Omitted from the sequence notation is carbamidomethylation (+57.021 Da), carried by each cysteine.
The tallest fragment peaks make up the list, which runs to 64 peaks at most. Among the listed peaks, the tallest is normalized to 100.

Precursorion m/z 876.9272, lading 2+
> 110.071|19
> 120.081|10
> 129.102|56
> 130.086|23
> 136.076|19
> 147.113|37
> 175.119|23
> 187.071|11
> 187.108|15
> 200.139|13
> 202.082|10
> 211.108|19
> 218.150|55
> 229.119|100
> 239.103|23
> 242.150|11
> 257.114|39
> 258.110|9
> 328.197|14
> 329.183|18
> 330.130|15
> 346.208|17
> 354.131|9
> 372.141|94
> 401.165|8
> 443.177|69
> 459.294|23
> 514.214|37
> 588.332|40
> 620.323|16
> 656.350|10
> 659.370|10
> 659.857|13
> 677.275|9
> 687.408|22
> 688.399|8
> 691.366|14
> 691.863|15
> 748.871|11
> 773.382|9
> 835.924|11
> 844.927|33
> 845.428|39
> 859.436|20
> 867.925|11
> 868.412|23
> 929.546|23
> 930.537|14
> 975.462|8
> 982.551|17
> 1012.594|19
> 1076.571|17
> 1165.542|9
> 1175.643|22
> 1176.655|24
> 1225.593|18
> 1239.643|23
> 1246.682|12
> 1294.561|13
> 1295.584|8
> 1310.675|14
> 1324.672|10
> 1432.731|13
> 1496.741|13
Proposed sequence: [+42.0106]-DVDAAYM[+15.9949]NKVELQAK
Confidence in the match: 0.85
Other candidates: none of these (confidence 0.15)
Mods: acetylation on the N-terminus and oxidation on M7
Calculated monoisotopic mass: 1751.8400 Da
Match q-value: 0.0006
Residues whose order the peaks leave open: D1-V2, N8-K9
Peak labels: 147.113 y1 +K, 218.150 y2 +A, 346.208 y3 +Q, 459.294 y4 +L, 588.332 y5 +E, 687.408 y6 +V, 929.546 y8 +NK, 1076.571 y9 +M[+15.9949], 1239.643 y10 +Y, 620.323 y10^2+, 1310.675 y11 +A, 691.366 y12^2+ +A, 1496.741 y13 +D, 748.871 y13^2+, 257.114 b2 +[+42.0106]-DV, 372.141 b3 +D, 443.177 b4 +A, 514.214 b5 +A, 677.275 b6 +Y, 1294.561 b11, 129.102 y1-H2O, 130.086 y1-NH3, 200.139 y2-H2O, 328.197 y3-H2O, 329.183 y3-NH3, 1175.643 y10-CH4SO, 1246.682 y11-CH4SO, 239.103 b2-H2O, 354.131 b3-H2O, 229.119 a2, 844.927 prec-CH4SO^2+, 867.925 prec-H2O^2+, 868.412 prec-NH3^2+, 187.071 DA internal, 242.150 LQ internal, 258.110 DAA internal, 136.076 Imm-Y, 691.863 y12^2+ isotope, 845.428 prec-CH4SO^2+ isotope, 1176.655 y10-CH4SO isotope

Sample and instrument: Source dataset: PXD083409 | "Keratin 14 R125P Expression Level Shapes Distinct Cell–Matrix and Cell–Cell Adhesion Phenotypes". This sample is of Homo sapiens origin. The sample: material: integrin adhesion complexes from keratinocytes; time: 72 h culture; extract: DTBP-crosslinked integrin adhesion complex isolation, in-gel trypsin digestion. Proteins were subjected to digestion with trypsin. Data acquired on Q Exactive HF.